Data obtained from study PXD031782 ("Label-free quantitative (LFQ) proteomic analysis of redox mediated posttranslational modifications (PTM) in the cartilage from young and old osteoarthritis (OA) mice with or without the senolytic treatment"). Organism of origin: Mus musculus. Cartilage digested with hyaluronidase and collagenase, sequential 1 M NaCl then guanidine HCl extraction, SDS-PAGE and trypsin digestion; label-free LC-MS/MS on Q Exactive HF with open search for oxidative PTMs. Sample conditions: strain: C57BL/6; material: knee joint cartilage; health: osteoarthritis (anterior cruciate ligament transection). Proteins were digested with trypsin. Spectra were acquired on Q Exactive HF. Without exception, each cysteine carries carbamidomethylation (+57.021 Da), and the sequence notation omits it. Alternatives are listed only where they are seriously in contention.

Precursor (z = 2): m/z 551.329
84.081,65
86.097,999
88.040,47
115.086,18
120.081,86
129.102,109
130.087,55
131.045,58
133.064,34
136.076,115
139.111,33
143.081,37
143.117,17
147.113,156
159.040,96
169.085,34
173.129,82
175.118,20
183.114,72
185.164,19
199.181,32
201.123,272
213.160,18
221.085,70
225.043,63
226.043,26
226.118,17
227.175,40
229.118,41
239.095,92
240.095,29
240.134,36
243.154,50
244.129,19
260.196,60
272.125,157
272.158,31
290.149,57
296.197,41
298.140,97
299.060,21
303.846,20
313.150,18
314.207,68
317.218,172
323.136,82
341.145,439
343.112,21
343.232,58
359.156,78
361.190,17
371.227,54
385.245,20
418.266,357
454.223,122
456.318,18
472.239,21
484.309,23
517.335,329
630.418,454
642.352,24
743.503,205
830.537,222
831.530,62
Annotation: 84.081 = immonium K-NH3; 86.097 = immonium L/I; 88.040 = immonium D; 129.102 = y1-H2O+; 130.087 = y1-NH3+; 131.045 = a1+; 147.113 = y1+; 159.040 = b1+; 173.129 = internal LS-CO; 183.114 = internal LS-H2O; 185.164 = internal IV-CO; 199.181 = internal LI-CO; 201.123 = internal LS; 213.160 = internal IV; 227.175 = internal LI; 244.129 = a2+; 260.196 = y2+; 272.125 = b2+; 296.197 = internal LSL-H2O; 314.207 = internal LSL; 317.218 = y3+; 341.145 = b3-H2O+; 359.156 = b3+; 371.227 = internal IVTG; 418.266 = y4+; 472.239 = b4+; 517.335 = y5+; 630.418 = y6+; 743.503 = y7+; 830.537 = y8+
Best candidate: [Carbamyl]-DLSLIVTGLK [strong]
PTMs: carbamylation on the N-terminus
Elemental formula: C49H88N12O16
Theoretical neutral mass: 1100.6441 Da
Matched intensity: 76%
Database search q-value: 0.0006
Protein: Titin (Ttn, A2ASS6)
Observed mass: 1100.643 Da